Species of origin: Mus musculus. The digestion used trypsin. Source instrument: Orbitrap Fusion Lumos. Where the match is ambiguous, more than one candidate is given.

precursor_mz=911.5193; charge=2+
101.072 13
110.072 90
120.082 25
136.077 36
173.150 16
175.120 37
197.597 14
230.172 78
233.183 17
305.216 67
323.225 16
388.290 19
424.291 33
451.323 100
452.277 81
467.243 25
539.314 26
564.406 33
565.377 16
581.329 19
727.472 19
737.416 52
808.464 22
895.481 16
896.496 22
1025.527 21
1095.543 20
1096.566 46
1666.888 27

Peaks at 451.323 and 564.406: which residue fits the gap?
Here the gap is 113.083, a match for leucine or isoleucine (L/I) with its residue mass of 113.084.

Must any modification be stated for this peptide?
Yes, record a TMTpro tag on the N-terminus and a TMTpro tag on K11.

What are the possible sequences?
[TMTpro]-FLGDASEAYLK[TMTpro] (99%)

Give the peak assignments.
y1: 451.323
y2: 564.406
y3: 727.472
b1: 452.277
b2: 565.377
b4: 737.416
b5: 808.464
b6: 895.481
b8: 1095.543
a1: 424.291
F immonium: 120.082
Y immonium: 136.077
intact tag: 305.216

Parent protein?
Zinc finger FYVE domain-containing protein 1 (Zfyve1, Q810J8), residues 279 to 289 (not unique: other genes encoding it, 1).

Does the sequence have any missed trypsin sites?
Missed cleavages: none.

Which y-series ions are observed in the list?
y1, y2 and y3.